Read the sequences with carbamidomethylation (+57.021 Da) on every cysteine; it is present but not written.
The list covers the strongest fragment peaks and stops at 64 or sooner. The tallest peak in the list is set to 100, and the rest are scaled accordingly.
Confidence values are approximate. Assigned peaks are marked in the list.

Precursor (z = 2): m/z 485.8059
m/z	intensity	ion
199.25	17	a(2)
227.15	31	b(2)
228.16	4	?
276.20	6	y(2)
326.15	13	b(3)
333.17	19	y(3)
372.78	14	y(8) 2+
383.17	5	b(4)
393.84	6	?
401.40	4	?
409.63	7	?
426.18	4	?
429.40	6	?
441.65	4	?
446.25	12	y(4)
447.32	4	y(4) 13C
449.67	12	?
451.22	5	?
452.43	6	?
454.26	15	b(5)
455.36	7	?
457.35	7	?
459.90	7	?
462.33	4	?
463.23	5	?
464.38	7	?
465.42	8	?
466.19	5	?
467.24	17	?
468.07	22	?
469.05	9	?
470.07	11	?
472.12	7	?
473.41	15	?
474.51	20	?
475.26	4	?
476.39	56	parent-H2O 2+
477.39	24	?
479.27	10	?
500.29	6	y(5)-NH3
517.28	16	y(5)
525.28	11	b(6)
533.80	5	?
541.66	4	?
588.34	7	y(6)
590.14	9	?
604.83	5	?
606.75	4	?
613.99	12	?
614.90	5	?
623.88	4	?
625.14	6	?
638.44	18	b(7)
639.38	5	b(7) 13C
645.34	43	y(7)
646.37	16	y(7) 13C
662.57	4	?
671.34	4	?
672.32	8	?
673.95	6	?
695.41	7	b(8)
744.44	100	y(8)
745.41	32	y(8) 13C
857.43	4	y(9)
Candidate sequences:
1. ILVGAAIGTR, probability 99%
Theoretical neutral mass: 969.5971 Da | Precursor mass error: +0.1 ppm | Explained intensity: 59% | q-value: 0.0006 | Protein: Inosine-5'-monophosphate dehydrogenase (KP509_29G073900, A0A8T2RA39) | Residues: 236-245 | Order not fixed by the main ion series: T9-R10

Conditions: Biological source: Ceratopteris richardii. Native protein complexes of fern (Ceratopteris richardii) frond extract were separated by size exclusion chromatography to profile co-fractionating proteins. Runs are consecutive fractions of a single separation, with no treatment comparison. Sample details: run type: fraction series; material: frond extract; extract: native extract, size exclusion chromatography. The peptides come from proteins digested with trypsin. MS/MS acquired on Orbitrap Fusion. The fragment scans are low resolution (about ±0.5 m/z).